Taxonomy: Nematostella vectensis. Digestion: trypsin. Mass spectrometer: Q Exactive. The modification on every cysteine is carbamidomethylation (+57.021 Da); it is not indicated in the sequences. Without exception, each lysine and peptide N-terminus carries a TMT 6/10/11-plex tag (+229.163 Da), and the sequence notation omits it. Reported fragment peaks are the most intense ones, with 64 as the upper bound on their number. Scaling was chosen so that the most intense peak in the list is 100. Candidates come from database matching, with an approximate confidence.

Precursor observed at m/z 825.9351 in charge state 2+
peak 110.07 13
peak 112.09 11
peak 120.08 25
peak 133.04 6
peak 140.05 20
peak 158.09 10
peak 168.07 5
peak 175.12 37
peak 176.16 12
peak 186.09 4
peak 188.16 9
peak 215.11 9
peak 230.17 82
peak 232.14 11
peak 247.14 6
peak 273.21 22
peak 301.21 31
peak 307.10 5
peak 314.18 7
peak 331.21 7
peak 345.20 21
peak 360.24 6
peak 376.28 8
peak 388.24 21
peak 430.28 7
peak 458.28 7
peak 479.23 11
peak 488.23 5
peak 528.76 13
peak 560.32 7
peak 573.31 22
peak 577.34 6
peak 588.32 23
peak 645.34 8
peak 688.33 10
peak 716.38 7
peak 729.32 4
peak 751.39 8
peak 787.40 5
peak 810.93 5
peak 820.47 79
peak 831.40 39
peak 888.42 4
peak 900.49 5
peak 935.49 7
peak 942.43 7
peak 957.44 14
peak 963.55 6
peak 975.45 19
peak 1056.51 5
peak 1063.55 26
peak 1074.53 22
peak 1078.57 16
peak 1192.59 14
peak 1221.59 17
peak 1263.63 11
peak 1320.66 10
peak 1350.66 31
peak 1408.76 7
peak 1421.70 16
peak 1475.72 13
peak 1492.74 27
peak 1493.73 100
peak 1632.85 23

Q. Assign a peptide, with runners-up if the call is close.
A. ASAEGADGSVFVVGR
Probability: 0.99

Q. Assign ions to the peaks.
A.
112.09: R-NH3 immonium
120.08: F immonium
158.09: y1-NH3
175.12: y1
215.11: y2-NH3
230.17: whole tag
232.14: y2
247.14: internal-VF
273.21: a1
301.21: b1
314.18: y3-NH3
331.21: y3
360.24: a2
388.24: b2
430.28: y4
560.32: y5-NH3
577.34: y5
588.32: b4
645.34: b5
716.38: b6
820.47: y8
831.40: b7
888.42: b8
935.49: y9
957.44: b9-H2O
975.45: b9
1056.51: b10-H2O
1063.55: y11
1074.53: b10
1192.59: y12
1221.59: b11
1263.63: y13
1320.66: b12
1350.66: y14

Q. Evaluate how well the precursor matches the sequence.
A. From the calculated m/z, 825.9361, an error of -1.2 ppm follows.